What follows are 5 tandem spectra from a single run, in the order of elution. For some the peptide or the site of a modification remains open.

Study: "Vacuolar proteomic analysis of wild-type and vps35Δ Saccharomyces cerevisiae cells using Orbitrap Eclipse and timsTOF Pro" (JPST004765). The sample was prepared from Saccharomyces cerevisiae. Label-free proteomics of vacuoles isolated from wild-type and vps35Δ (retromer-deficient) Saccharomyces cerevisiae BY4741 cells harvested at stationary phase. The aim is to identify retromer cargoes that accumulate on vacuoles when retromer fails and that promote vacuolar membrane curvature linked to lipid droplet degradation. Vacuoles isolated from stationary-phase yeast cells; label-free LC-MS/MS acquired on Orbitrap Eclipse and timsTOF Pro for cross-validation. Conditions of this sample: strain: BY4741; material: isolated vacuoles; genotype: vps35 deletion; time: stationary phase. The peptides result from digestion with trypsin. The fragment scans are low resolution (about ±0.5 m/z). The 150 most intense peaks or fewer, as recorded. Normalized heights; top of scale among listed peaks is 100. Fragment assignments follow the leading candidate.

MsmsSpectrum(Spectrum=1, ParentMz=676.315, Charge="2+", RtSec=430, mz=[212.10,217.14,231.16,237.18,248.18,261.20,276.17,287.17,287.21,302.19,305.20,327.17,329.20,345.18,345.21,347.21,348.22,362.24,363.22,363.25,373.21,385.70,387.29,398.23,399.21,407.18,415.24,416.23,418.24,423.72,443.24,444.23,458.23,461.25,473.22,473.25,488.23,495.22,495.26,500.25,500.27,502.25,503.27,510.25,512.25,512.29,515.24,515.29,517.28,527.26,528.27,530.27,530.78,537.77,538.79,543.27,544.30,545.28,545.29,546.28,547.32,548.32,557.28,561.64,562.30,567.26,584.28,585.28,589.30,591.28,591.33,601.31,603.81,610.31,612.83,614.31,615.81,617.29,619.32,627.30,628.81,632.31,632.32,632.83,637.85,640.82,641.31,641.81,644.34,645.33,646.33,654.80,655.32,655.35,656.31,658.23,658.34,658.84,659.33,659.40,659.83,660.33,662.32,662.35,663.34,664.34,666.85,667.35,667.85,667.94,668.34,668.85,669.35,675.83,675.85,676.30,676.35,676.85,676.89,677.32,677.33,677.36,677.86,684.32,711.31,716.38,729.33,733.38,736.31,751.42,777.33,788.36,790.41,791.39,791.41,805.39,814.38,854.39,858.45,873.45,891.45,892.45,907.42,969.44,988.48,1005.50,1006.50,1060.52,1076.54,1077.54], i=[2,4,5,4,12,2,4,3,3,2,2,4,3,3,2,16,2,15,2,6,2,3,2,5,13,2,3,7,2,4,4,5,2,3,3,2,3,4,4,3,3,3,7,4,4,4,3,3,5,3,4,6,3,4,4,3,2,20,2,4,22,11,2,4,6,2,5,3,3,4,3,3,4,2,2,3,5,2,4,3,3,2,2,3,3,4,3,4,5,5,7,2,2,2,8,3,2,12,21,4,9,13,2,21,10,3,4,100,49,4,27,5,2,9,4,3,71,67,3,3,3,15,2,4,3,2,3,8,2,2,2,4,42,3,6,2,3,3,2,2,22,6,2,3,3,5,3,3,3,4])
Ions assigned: y2 (261.20), y3 (362.24), y5 (547.32), y6 (662.35), y7 (733.38), y8 (790.41), y9 (891.45), y10 (1005.50), y11 (1076.54), b2 (276.17), b3 (347.21), b4 (461.25), b5 (562.30), b6 (619.32), b8 (805.39), y6-H2O (644.34), y9-H2O (873.45), b3-H2O (329.20), b4-H2O (443.24), b4-NH3 (444.23), b5-NH3 (545.28), b6-H2O (601.31), b8-NH3 (788.36), a2 (248.18), precursor-H2O 2+ (667.35), y3 isotope (363.22), y5 isotope (548.32), y6 isotope (663.34), y8 isotope (791.39), y9 isotope (892.45), y10 isotope (1006.50)
Top candidate: QFANTGAN(+0.98)GQTNK
P(correct): 98%
Mods: deamidation on N8; Stretches of unproven order: Q1-F2, G9-Q10, N12-K13

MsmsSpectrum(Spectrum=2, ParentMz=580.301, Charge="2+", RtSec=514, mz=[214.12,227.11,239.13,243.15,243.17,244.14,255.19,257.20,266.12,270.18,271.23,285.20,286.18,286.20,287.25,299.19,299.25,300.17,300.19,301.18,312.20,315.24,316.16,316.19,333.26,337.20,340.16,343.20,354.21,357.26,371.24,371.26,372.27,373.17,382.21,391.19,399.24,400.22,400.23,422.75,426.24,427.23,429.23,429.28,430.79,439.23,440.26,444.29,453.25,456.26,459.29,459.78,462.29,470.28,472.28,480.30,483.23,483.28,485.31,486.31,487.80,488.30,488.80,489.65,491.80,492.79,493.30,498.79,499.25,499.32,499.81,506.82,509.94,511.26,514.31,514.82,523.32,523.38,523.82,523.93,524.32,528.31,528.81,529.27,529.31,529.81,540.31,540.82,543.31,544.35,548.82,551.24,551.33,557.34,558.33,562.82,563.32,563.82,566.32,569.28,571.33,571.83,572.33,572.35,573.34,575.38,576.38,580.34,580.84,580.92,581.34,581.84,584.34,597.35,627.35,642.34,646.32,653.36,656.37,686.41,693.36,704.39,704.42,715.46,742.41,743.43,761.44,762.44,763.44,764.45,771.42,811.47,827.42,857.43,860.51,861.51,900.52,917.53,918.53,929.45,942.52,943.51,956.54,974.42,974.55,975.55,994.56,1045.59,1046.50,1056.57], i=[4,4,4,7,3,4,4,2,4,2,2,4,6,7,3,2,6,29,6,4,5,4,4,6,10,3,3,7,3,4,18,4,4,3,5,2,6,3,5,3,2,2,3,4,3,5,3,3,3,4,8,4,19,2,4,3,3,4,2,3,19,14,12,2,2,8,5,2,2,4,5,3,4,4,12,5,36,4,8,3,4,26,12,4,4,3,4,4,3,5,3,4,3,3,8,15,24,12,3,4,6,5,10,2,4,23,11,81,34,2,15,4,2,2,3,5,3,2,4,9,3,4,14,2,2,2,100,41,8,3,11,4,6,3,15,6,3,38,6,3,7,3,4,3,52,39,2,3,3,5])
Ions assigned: y2 (333.26), y3 (462.29), y4 (575.38), y5 (704.42), y6 (761.44), y7 (860.51), y8 (917.53), y9 (974.55), y9 2+ (487.80), y10 (1045.59), y10 2+ (523.32), b3 (243.15), b4 (300.17), b5 (399.24), b6 (456.26), b9 (827.42), y3-H2O (444.29), y5-H2O (686.41), y9-H2O (956.54), y10-H2O 2+ (514.31), b5-NH3 (382.21), b6-NH3 (439.23), a5 (371.24), y4 isotope (576.38), y6 isotope (762.44), y7 isotope (861.51), y8 isotope (918.53), y9 isotope (975.55), y10 isotope (1046.50)
Top candidate: NAGGVGELEK(+58.01)K
P(correct): 70%

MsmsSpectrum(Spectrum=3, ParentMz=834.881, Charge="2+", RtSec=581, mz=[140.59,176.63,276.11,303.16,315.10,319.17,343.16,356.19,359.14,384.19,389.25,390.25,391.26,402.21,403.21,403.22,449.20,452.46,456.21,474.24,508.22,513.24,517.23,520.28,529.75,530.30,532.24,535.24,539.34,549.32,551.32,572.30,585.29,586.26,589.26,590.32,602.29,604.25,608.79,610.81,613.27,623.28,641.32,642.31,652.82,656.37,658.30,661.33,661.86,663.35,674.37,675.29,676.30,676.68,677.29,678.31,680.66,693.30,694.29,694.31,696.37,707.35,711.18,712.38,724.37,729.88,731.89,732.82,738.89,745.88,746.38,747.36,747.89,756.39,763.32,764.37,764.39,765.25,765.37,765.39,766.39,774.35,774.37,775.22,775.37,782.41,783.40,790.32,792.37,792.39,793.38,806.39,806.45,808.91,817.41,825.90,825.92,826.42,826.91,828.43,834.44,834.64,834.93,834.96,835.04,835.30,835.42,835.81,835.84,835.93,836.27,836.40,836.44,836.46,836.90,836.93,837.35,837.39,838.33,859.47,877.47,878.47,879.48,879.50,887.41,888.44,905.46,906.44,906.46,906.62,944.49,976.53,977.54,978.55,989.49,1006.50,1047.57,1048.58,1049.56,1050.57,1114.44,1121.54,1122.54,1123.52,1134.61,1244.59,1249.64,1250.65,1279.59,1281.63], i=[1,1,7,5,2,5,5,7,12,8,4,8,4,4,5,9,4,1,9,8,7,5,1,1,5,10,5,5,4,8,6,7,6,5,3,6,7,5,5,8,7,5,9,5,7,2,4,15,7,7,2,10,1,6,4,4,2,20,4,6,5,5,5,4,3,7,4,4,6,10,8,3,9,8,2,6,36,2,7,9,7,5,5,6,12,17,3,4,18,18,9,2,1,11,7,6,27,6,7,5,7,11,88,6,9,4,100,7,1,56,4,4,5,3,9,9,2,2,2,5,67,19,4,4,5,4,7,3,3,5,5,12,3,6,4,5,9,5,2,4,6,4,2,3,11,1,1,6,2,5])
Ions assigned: y3 (303.16), y4 (390.25), y7 (663.35), y8 (764.39), y9 (877.47), y10 (976.53), y11 (1047.57), y12 (1134.61), y13 (1249.64), y16 2+ (747.89), b4 (319.17), b6 (535.24), b8 (693.30), b9 (792.37), b10 (905.46), b11 (1006.50), b12 (1121.54), b14 (1279.59), y5-NH3 (474.24), y6-H2O (530.30), y8-H2O (746.38), y9-H2O (859.47), b5-H2O (402.21), b6-H2O (517.23), b7-H2O (604.25), b8-H2O (675.29), b9-H2O (774.37), b10-H2O (887.41), a11 (978.55), precursor-H2O 2+ (825.92), b8-H2O isotope (676.30), b8 isotope (694.29), y8 isotope (765.25), y9 isotope (878.47), b10-H2O isotope (888.44), b10 isotope (906.44), y10 isotope (977.54), y11 isotope (1048.58), b12 isotope (1122.54)
Top candidate: SSGSTDSAVITDGTSGAR
P(correct): 90%
Mods: none; Stretches of unproven order: G3-S4, G13-T14, G16-R18

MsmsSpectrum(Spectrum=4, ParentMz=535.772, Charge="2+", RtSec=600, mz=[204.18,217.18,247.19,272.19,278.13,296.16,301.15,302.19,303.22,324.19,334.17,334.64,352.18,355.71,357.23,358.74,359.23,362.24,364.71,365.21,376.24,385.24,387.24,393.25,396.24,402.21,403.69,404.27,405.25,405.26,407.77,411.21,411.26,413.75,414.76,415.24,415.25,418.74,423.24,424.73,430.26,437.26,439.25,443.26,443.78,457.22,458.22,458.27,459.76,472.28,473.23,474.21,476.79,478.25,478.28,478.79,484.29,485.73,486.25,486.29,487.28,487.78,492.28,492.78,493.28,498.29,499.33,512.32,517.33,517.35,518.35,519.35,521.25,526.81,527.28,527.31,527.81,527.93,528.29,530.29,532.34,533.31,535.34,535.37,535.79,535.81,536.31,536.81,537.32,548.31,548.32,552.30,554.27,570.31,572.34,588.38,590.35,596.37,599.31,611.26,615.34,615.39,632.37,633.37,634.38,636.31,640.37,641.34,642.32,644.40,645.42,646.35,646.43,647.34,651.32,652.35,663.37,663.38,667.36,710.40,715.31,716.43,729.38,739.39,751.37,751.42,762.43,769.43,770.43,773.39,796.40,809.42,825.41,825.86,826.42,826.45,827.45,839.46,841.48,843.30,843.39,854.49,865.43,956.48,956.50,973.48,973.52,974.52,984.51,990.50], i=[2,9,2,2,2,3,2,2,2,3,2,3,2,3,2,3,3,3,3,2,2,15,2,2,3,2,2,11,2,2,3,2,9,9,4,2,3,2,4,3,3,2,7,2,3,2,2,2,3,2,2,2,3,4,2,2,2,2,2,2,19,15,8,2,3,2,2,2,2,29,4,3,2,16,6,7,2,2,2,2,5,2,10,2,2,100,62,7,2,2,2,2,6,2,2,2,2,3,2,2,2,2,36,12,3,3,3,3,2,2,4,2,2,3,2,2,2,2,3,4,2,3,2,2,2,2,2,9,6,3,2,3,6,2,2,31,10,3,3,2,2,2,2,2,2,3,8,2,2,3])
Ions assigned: y4 (404.27), y5 (517.35), y6 (632.37), y7 (769.43), y7 2+ (385.24), y8 (826.45), y9 (973.52), y9 2+ (487.28), b4 (439.25), b5 (554.27), b6 (667.36), b8 (825.41), y4-NH3 (387.24), y5-H2O (499.33), y6-NH3 (615.39), y7-H2O (751.37), y9-NH3 (956.50), a2 (217.18), a4 (411.26), a7 (710.40), precursor-H2O 2+ (526.81), y4 isotope (405.25), y5 isotope (518.35), y6 isotope (633.37), y8 isotope (827.45), y9 isotope (974.52)
Top candidate: PFGHDLASAR
P(correct): 99%
Mods: none; Stretches of unproven order: A7-S8, A9-R10

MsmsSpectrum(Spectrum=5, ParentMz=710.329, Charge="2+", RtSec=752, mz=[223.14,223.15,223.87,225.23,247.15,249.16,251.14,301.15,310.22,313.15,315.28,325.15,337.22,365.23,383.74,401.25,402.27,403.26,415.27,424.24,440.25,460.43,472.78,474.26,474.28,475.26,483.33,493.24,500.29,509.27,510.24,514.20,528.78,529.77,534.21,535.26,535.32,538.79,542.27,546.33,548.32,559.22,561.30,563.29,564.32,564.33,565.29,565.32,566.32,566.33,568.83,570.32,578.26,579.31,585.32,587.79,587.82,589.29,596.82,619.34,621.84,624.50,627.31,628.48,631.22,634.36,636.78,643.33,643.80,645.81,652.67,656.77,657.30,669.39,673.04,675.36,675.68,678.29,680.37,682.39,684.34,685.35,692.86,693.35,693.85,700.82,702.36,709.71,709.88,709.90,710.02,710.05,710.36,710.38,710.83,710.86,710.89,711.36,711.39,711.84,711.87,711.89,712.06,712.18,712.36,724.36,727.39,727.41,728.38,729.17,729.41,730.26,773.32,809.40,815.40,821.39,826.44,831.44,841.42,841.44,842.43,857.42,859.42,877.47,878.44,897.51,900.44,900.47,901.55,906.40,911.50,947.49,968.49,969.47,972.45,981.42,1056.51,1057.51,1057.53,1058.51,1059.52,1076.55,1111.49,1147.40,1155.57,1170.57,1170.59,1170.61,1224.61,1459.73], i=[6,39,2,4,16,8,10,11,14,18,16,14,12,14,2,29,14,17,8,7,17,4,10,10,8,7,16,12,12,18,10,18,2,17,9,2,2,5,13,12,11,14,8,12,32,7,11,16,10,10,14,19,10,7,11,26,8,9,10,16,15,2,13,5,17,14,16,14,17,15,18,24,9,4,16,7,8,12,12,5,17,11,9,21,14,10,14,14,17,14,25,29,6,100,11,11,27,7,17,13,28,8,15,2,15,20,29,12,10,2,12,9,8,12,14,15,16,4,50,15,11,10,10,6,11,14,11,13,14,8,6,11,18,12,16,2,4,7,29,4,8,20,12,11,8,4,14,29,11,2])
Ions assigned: y3 (401.25), y4 (564.32), y5 (727.39), y6 (841.42), y7 (969.47), y8 (1056.51), y8 2+ (528.78), y9 2+ (585.32), b2 (251.14), b6 (693.35), y4-H2O (546.33), b5-H2O (561.30), b6-H2O (675.36), a2 (223.15)
Top candidate: SYISQNYYPER
P(correct): 75%